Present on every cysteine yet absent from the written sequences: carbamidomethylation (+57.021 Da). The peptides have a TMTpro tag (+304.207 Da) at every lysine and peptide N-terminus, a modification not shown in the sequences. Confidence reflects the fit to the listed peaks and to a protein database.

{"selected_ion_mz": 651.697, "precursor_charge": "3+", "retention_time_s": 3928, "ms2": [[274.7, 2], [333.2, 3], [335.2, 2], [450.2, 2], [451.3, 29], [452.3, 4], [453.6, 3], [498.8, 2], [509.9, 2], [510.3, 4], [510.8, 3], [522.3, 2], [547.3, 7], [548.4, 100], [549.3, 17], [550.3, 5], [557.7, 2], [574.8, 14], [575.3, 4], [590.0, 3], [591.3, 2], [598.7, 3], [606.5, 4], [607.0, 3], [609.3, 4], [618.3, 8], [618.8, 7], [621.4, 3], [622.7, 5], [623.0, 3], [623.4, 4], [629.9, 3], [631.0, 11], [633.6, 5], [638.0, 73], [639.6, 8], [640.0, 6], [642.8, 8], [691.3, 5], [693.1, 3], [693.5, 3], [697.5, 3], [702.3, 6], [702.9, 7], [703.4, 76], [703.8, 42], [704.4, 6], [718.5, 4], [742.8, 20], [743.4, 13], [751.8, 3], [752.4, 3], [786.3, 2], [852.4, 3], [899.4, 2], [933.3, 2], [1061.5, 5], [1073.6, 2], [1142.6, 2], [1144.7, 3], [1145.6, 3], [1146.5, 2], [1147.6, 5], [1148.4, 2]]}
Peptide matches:
1. GAGDTEALESGLPK	90%
Mods: only the fixed ones
Elemental formula: C72[13C]14H143N17[15N]4O29
Monoisotopic mass: 1952.0712 Da
Intensity explained: 58%
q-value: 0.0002
Species: Streptomyces formicae
Precursor neutral mass: 1952.069 Da
Order not shown by the fragments: G1-E9, G11-L12
Matched peaks: y1 +K at 451.3, y2 +P at 548.4, y4 +GL at 718.5, b9²⁺ at 574.8, b10²⁺ +S at 618.3, b12²⁺ +GL at 703.4, b11-H2O²⁺ at 638.0, b13-H2O²⁺ at 742.8, y1 13C at 452.3, y2 13C at 549.3

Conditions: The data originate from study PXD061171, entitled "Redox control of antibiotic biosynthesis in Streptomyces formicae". The sample under study is from Streptomyces formicae. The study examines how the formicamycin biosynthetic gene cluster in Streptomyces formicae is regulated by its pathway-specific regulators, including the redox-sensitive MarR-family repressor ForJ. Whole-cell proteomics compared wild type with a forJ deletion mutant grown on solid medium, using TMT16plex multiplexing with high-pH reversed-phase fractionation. Sample conditions: material: whole-cell biomass; medium: SFM agar; time: 5 days growth. The peptides come from proteins digested with trypsin. Instrument used: Orbitrap Eclipse. Fragmentation used: CID. Fragment masses are of low resolution, good to about 0.5 m/z.